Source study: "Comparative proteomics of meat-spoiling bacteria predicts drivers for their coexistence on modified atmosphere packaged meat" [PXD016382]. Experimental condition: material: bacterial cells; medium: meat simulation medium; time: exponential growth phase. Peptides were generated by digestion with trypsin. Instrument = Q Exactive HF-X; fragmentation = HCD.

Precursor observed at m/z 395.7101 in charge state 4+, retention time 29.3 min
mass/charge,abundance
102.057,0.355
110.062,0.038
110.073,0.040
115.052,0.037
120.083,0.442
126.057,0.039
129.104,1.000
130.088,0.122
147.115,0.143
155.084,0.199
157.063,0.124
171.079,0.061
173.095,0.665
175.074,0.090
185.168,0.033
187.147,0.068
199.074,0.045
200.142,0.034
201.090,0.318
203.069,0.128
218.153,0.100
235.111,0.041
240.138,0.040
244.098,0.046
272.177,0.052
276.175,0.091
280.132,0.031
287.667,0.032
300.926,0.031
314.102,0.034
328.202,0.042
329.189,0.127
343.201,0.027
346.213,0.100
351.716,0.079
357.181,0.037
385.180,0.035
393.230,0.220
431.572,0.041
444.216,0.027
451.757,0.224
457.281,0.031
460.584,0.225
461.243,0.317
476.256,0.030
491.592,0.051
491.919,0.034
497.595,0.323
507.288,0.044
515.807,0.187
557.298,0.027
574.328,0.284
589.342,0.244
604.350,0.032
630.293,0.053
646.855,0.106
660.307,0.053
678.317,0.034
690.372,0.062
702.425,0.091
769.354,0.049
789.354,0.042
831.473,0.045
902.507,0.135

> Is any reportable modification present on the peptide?
Modifications to report: none.

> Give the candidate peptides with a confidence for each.
AESDFKAEKLDQAK, 0.99

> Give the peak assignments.
immonium E (102.057), immonium F (120.083), y1-H2O (129.104), y1-NH3 (130.088), y1 (147.115), a2 (173.095), int(SD-CO) (175.074), y2-H2O (200.142), b2 (201.090), int(SD) (203.069), y2 (218.153), int(DQ) (244.098), int(FK) (276.175), y5 2+ (287.667), y3-H2O (328.202), y3-NH3 (329.189), y6-NH3 2+ (343.201), y3 (346.213), y6 2+ (351.716), int(LDQ) (357.181), y10 3+ (393.230), y11 3+ (431.572), y4-NH3 (444.216), y8 2+ (451.757), int(KAEK) (457.281), y12 3+ (460.584), y4 (461.243), int(FKAE) (476.256), y9-NH3 2+ (507.288), y9 2+ (515.807), y5-NH3 (557.298), y5 (574.328), y10 2+ (589.342), y11 2+ (646.855), b6-H2O (660.307), b6 (678.317), y12 2+ (690.372), y6 (702.425), y7 (831.473), y8 (902.507)

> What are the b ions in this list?
b2 and b6.

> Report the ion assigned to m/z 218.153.
m/z 218.153 is identified as y2, representing the last 2 residues (AK), charge 1+.

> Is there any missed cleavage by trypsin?
Count: 2. Location: after K6 and K9.